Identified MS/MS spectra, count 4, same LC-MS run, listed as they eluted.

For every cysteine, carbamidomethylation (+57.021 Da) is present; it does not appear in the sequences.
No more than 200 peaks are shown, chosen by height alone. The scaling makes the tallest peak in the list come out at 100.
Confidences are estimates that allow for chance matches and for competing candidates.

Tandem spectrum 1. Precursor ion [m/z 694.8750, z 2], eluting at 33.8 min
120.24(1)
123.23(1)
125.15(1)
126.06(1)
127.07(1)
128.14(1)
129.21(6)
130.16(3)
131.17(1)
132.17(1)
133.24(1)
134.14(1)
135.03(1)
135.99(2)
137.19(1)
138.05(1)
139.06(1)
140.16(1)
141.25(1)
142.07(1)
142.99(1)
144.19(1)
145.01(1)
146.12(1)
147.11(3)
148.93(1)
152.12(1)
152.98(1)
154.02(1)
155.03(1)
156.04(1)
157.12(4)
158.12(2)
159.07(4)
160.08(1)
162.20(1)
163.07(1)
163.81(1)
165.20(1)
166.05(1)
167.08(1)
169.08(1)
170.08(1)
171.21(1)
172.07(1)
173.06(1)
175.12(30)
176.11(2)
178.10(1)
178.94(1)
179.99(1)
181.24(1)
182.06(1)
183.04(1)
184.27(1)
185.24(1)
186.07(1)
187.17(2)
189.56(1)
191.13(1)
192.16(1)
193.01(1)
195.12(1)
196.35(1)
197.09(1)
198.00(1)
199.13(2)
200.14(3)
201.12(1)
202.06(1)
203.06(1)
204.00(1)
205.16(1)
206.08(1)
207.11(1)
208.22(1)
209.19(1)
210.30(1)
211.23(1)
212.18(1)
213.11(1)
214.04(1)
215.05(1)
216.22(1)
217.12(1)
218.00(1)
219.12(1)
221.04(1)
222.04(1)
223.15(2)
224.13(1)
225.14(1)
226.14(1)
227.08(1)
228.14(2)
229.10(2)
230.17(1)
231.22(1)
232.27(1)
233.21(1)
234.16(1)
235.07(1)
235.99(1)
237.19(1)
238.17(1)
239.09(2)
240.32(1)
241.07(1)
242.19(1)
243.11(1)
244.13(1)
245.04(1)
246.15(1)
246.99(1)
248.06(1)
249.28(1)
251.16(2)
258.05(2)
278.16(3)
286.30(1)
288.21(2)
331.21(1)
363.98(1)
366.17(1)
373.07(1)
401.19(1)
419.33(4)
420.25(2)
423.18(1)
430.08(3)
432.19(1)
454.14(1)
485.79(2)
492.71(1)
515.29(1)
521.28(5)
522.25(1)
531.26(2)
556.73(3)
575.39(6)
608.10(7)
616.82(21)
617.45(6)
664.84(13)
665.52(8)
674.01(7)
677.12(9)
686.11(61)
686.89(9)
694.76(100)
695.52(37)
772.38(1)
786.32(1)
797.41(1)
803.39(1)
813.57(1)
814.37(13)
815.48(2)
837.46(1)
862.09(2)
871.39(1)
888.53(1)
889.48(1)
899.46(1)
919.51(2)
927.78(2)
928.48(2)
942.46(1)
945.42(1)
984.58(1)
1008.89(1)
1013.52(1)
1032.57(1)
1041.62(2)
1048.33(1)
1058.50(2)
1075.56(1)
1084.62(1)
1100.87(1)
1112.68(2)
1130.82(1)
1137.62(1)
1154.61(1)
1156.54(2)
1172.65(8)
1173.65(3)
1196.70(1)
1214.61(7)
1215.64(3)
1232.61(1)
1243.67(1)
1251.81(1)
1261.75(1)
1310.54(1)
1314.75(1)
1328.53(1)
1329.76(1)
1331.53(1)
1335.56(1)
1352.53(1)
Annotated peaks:
y1 +R: 175.12
y4 +MLR: 575.39
y11++: 616.82
b4: 430.08
b8: 814.37
b10 +ML: 1058.50
b11 +R: 1214.61
y1-H2O: 157.12
y8-NH3: 942.46
b2-NH3: 227.08
b8-NH3: 797.41
b9-NH3: 928.48
b10-NH3: 1041.62
a1: 129.21
parent-H2O++: 686.11
b8 isotope: 815.48
Ranked matches:
1. RSGEAVVDMLRR, 0.99
Formula: C56H101N21O18S | Calculated mass: 1387.7354 Da | Intensity explained: 31% | Cleavages seen: 5 of 11

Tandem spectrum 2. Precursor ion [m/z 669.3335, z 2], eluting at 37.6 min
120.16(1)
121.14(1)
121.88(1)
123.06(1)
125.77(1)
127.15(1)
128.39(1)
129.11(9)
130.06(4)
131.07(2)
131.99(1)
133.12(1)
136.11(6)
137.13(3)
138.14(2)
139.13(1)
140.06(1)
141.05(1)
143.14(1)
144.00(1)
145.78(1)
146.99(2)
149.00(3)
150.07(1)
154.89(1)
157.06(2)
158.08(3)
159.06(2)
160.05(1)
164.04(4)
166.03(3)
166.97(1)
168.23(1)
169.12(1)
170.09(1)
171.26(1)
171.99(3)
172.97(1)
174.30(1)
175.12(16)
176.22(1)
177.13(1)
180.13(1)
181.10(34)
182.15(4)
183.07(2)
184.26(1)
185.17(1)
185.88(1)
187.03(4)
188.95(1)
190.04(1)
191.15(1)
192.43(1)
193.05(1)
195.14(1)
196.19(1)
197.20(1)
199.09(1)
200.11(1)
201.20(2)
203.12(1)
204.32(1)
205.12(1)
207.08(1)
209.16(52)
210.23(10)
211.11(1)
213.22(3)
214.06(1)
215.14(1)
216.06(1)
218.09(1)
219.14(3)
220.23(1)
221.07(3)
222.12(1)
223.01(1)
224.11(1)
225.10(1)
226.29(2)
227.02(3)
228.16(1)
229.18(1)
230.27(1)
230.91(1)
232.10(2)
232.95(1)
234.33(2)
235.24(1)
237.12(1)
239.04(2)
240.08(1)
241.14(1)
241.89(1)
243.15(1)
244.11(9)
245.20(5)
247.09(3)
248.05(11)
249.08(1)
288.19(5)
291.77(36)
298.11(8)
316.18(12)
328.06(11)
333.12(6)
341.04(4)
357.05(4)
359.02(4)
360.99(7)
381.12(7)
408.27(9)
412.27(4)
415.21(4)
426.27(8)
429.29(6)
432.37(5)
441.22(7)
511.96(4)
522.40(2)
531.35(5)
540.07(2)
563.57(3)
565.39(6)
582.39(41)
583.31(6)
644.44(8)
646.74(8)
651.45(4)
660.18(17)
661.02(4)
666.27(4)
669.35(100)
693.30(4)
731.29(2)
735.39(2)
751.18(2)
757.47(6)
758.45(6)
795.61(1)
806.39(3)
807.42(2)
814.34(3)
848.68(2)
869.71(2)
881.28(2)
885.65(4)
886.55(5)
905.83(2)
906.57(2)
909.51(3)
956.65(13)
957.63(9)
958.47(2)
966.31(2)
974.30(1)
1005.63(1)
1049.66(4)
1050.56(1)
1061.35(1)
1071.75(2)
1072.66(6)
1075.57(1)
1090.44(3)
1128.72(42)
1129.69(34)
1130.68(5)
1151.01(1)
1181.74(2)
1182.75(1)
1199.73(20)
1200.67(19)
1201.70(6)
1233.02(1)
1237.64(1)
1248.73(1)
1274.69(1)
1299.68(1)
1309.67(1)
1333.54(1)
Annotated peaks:
y1 +R: 175.12
y5: 582.39
y5++: 291.77
y8 +PDD: 909.51
b2 +EW: 316.18
b3 +L: 429.29
y1-NH3: 158.08
y5-NH3: 565.39
y9-NH3: 1005.63
b2-H2O: 298.11
a2: 288.19
parent-H2O++: 660.18
y5 isotope: 583.31
Ranked matches:
1. EWLPDDPPGRR, 0.85
2. another sequence or form, 0.15
Formula: C59H88N18O18 | Calculated mass: 1336.6524 Da | Intensity explained: 19% | Cleavages seen: 4 of 10

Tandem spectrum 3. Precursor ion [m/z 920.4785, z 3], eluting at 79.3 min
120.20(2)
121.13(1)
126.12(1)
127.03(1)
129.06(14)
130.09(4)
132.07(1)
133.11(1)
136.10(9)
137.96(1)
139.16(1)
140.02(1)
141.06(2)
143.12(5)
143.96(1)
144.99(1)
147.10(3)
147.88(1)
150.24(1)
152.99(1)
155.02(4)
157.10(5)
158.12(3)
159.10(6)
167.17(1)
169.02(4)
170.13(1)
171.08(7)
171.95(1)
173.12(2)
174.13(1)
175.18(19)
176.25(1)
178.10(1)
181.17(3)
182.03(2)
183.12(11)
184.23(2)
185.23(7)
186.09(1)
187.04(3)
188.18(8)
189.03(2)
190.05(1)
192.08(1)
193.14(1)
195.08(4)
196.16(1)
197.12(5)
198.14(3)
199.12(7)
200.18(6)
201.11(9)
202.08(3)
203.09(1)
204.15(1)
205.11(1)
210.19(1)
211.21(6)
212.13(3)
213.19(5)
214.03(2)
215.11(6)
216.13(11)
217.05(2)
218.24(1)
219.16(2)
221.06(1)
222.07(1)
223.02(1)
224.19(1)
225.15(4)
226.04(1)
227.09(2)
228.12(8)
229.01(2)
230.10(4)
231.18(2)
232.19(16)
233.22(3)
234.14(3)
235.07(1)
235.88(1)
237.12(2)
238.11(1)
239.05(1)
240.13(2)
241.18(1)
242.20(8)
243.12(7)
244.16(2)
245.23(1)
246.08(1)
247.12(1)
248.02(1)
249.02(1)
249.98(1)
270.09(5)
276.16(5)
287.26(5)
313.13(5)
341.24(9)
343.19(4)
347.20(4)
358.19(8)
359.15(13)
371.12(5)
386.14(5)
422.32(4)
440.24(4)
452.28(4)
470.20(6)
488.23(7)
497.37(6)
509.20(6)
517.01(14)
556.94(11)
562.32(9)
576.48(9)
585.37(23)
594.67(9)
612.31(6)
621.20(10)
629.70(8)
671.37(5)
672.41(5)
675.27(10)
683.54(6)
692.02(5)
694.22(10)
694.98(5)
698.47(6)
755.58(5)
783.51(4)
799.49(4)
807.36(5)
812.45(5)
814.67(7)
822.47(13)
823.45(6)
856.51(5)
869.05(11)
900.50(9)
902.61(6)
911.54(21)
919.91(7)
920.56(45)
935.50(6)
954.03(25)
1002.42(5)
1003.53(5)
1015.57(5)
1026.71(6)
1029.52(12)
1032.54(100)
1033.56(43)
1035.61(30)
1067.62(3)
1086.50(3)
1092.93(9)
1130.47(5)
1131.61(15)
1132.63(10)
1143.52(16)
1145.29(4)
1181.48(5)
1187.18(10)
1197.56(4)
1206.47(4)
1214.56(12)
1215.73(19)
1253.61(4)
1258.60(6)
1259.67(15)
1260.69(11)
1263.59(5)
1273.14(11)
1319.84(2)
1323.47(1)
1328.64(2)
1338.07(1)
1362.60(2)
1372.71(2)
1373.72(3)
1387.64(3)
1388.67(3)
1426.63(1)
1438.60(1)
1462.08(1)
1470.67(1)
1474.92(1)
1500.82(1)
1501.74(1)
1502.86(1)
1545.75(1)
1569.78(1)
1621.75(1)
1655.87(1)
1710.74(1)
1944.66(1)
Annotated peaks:
y1 +R: 175.18
y3 +GD: 347.20
y5 +NT: 562.32
y6 +I: 675.27
y7 +F: 822.47
y8 +L: 935.50
y9 +P: 1032.54
y9++: 517.01
y10 +V: 1131.61
y11 +Q: 1259.67
y12 +I: 1372.71
b10: 900.50
b11 +E: 1029.52
b12 +T: 1130.47
b13++ +G: 594.67
b14 +A: 1258.60
b14++: 629.70
b15 +E: 1387.64
b15++: 694.22
b3-H2O: 228.12
b5-H2O: 386.14
b7-NH3: 612.31
b12-H2O++: 556.94
b13-H2O++: 585.37
a2: 147.10
a8: 672.41
y7 isotope: 823.45
y9 isotope: 1033.56
y10 isotope: 1132.63
y11 isotope: 1260.69
b15 isotope: 1388.67
Ranked matches:
1. SSAGTKPATVETGAEIQVPLFINTGDR, 0.98
Formula: C119H195N33O42 | Calculated mass: 2758.4137 Da | Intensity explained: 35% | Cleavages seen: 15 of 26

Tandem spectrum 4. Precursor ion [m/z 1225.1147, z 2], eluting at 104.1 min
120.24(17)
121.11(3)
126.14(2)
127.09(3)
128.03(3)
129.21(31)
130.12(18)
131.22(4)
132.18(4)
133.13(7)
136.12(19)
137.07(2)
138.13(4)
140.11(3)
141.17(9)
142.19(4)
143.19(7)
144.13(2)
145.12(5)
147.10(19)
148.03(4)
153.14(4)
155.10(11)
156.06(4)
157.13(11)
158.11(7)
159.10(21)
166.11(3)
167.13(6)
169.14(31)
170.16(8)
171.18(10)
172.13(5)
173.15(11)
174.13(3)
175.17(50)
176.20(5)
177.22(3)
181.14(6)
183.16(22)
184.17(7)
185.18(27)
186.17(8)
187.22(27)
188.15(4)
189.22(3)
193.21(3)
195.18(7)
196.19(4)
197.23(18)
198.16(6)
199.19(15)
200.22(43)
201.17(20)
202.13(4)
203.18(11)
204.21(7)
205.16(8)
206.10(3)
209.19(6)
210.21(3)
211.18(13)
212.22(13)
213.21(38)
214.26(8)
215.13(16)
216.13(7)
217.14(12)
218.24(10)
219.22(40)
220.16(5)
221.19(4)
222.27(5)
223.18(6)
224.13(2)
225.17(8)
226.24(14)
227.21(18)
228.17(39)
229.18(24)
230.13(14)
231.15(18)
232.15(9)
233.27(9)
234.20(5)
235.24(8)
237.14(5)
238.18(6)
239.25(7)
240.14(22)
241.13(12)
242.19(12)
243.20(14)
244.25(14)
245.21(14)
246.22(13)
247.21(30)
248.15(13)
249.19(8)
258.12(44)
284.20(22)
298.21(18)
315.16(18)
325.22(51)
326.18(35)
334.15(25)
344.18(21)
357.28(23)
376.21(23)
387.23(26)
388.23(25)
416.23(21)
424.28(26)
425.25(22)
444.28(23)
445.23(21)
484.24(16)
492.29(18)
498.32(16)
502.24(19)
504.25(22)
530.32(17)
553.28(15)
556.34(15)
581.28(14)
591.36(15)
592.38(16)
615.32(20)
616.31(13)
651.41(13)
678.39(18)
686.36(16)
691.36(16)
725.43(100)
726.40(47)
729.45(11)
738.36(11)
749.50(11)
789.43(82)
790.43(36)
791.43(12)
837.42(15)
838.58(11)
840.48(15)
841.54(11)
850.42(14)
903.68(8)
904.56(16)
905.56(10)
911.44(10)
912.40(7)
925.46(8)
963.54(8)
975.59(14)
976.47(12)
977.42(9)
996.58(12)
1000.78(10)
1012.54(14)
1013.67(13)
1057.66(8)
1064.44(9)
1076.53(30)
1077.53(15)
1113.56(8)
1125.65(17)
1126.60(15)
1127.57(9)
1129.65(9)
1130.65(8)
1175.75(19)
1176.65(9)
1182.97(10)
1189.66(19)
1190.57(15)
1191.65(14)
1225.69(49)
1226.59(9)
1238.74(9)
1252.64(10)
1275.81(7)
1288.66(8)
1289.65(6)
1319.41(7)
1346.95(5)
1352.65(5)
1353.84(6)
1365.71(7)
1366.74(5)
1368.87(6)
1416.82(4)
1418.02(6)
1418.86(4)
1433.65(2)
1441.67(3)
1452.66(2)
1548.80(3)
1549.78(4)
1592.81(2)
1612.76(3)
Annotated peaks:
y1 +R: 175.17
y6: 789.43
y7 +D: 904.56
y8 +A: 975.59
y9 +T: 1076.53
y10 +L: 1189.66
y11 +V: 1288.66
y12 +Q: 1416.82
y14 +PV: 1612.76
b2 +FV: 247.21
b3 +E: 376.21
b4 +Q: 504.25
b5 +F: 651.41
b7 +GE: 837.42
y1-H2O: 157.13
y2-NH3: 344.18
b6-NH3: 691.36
a2: 219.22
W immonium: 159.10
y6 isotope: 790.43
y7 isotope: 905.56
y9 isotope: 1077.53
y10 isotope: 1190.57
y11 isotope: 1289.65
Ranked matches:
1. FVEQFGEPVQVLTADPM[+15.9949]IAWR, 0.99
Formula: C113H169N27O32S | Calculated mass: 2448.2148 Da | Intensity explained: 19% | Cleavages seen: 13 of 20

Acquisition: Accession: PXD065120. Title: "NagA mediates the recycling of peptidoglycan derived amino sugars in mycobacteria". The sample comes from Mycolicibacterium smegmatis. Proteolysis was carried out with trypsin. Analysis was carried out on Orbitrap Fusion. Fragment tolerance: 0.5 m/z.